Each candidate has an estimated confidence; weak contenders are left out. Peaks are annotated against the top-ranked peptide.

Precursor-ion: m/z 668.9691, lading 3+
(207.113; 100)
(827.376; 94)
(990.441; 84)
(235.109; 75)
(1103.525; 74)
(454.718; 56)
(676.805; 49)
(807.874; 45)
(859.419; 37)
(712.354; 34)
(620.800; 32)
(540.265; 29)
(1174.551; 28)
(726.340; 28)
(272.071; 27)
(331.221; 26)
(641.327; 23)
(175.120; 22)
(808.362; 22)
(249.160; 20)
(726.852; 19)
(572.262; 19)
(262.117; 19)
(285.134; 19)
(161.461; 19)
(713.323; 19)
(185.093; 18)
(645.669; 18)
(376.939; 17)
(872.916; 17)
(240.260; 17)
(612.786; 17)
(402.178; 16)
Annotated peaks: {"175.120": "y1+", "331.221": "y2+", "454.718": "y7++", "676.805": "y11++", "726.340": "y12++", "807.874": "y13++", "262.117": "b2+"}
Best candidate: FNEYVEVTDSPDYDRR
Match probability: 0.90
Formula: C87H125N23O32 | Monoisotopic mass: 2003.8861 Da | Mass error: -0.3 ppm | Matched intensity: 22% | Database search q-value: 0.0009 | Protein: Phosphatase and actin regulator (Phactr2, Q91VK6) | Species: Mus musculus | Order not shown by the fragments: F1-N2, E6-D9, S10-D14
Probable second peptide in the scan: YALYDATYETK, 2+, precursor 669.32. Ions: b2+ 235.109, y4+ 540.265, y6+ 712.354, y7+ 827.376, y8+ 990.441, y9+ 1103.525

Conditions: The sample material stems from Mus musculus. The peptides result from digestion with trypsin. Acquisition details: instrument Orbitrap Exploris 480, fragmentation HCD.